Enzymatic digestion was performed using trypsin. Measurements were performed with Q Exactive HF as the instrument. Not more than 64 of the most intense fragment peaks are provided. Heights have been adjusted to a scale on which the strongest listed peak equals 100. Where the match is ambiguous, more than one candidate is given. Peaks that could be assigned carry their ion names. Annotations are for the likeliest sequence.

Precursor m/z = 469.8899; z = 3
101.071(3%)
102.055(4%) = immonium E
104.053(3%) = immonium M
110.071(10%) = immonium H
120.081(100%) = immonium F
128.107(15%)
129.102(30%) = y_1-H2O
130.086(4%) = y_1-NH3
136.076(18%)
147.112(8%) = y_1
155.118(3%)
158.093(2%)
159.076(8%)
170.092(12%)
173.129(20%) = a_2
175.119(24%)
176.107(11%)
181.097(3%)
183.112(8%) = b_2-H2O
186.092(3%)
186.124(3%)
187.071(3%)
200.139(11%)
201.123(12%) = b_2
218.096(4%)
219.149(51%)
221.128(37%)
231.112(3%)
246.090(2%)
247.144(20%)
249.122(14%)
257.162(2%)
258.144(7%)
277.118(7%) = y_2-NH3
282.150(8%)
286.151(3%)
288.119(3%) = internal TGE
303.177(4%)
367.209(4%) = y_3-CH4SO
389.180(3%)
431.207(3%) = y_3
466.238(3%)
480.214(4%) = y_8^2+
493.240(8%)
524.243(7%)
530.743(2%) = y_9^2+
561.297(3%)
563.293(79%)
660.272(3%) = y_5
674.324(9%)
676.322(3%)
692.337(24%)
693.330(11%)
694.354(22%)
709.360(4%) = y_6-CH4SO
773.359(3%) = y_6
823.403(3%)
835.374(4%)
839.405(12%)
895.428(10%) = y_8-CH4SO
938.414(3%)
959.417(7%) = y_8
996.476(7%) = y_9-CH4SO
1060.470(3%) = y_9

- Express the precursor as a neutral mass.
  By the relation M = (m/z − 1.00728) × 3, M is 1406.648 Da.

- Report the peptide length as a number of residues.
  Residues: 12.

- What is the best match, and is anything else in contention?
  {"VTFTGELNDHM[Oxidation]K": 0.99}

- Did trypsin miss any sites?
  None.

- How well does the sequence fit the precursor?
  Calculation gives m/z 469.8906, hence an error of -1.5 ppm.

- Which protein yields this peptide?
  Aminopeptidase (DPMN_188354, A0A9D4DQQ9), residues 185 to 196.

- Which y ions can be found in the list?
  y1, y3, y5, y6, y8 and y9.